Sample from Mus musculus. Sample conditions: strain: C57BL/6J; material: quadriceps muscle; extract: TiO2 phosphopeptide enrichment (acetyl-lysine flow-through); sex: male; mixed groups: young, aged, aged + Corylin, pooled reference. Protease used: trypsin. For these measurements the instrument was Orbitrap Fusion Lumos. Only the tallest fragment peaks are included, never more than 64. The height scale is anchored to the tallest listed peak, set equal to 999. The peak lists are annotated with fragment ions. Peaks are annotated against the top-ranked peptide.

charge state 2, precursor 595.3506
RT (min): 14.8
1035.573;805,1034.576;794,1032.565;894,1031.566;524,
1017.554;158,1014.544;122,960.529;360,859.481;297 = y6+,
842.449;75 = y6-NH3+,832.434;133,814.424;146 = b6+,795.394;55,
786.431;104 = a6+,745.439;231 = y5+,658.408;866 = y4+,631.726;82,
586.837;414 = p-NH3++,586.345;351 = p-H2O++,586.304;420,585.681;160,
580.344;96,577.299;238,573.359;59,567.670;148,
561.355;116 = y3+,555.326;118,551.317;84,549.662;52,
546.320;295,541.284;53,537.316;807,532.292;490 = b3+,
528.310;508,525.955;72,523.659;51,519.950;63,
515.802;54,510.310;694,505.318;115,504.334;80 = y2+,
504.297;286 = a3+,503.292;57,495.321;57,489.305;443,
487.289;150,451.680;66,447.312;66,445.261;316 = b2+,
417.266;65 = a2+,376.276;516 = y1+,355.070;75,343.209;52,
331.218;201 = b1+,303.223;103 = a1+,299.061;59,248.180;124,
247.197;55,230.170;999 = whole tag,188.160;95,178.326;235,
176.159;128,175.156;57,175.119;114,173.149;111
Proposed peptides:
  [+229.1629]-TNSPGQK[+229.1629] (confidence 99%)
Modified residues: a TMT 6/10/11-plex tag on the N-terminus and a TMT 6/10/11-plex tag on K7 | Formula: C45[13C]8H90N12[15N]2O16 | Calculated monoisotopic mass: 1188.6868 Da | Error: -0.2 ppm | Intensity explained: 36% | Species: Mus musculus | Measured neutral mass: 1188.687 Da | Order not fixed by the main ion series: none